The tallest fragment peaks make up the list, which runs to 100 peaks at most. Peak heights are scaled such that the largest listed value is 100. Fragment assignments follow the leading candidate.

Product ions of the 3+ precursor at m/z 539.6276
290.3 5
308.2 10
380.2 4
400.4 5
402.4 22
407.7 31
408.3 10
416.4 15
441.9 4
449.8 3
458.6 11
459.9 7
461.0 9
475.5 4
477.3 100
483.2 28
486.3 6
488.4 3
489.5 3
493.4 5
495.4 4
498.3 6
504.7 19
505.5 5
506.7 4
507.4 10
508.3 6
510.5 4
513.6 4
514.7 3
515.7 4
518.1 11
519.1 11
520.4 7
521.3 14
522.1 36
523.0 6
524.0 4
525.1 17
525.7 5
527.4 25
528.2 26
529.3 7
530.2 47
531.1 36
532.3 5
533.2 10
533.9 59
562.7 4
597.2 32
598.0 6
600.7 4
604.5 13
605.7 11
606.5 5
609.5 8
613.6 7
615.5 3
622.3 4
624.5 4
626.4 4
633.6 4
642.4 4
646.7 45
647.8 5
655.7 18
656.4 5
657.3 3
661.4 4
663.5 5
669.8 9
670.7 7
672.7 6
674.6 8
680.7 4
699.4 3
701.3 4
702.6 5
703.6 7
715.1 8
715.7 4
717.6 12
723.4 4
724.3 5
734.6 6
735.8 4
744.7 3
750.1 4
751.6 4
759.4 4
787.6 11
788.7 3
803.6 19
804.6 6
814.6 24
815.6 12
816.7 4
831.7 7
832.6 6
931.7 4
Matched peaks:
400.4	y4
604.5	y6 +GF
717.6	y7 +L
814.6	y8 +P
407.7	y8 2+
458.6	y9 2+ +T
655.7	y13 2+
483.2	y14 3+ +H
308.2	b3 +GIH
702.6	b7
803.6	b8 +T
402.4	b8 2+
507.4	b10 2+ +PL
518.1	y10-H2O 2+
597.2	y12-H2O 2+
533.9	p-H2O 3+
804.6	b8 isotope
815.6	y8 isotope
Putative peptide: GIHVSAHTPLGFPGAR
Probability: 99%
Mods: none; Elemental formula: C73H113N23O19; Mass error: +1.6 ppm; Share of listed intensity explained: 30%; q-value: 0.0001; Neutral mass: 1615.861 Da

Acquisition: Origin (species): Selaginella moellendorffii. Sample conditions: run type: fraction series; material: green tissue; extract: native protein extract, size exclusion chromatography; fraction: SEC fraction 26. The proteins were cleaved with trypsin. Measured on Orbitrap Fusion Lumos. MS2 resolution: low (0.5 m/z tolerance).